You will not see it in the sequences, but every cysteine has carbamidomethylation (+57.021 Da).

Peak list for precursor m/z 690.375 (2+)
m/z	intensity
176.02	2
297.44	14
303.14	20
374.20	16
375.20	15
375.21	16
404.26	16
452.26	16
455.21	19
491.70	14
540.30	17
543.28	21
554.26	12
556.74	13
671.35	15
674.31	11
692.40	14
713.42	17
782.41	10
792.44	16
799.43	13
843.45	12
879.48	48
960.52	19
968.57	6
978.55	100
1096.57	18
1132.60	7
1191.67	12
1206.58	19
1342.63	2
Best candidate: TSNVVSTISSEKK (90%)
Formula: C57H102N16O23 | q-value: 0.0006 | Protein's organism: Chlamydomonas reinhardtii | Measured neutral mass: 1378.735 Da | Order taken from the database: T1-S2, N3-V4, T7-S10, E11-K13
Assigned peaks:
176.02	2	unknown
297.44	14	unknown
303.14	20	unknown
374.20	16	unknown
375.20	15	unknown
375.21	16	unknown
404.26	16	y(3)
452.26	16	unknown
455.21	19	unknown
491.70	14	unknown
540.30	17	unknown
543.28	21	unknown
554.26	12	unknown
556.74	13	unknown
671.35	15	b(7)-H2O
674.31	11	unknown
692.40	14	unknown
713.42	17	unknown
782.41	10	unknown
792.44	16	y(7)
799.43	13	unknown
843.45	12	unknown
879.48	48	y(8)
960.52	19	y(9)-H2O
968.57	6	unknown
978.55	100	y(9)
1096.57	18	unknown
1132.60	7	unknown
1191.67	12	y(11)
1206.58	19	unknown
1342.63	2	unknown

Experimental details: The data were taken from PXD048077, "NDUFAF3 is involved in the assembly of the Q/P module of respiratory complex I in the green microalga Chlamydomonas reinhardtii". Sampled organism(s): Chlamydomonas reinhardtii. Conditions of this sample: material: purified mitochondria; extract: immunoprecipitation eluate. Proteolytic enzyme: trypsin. Run on Q Exactive.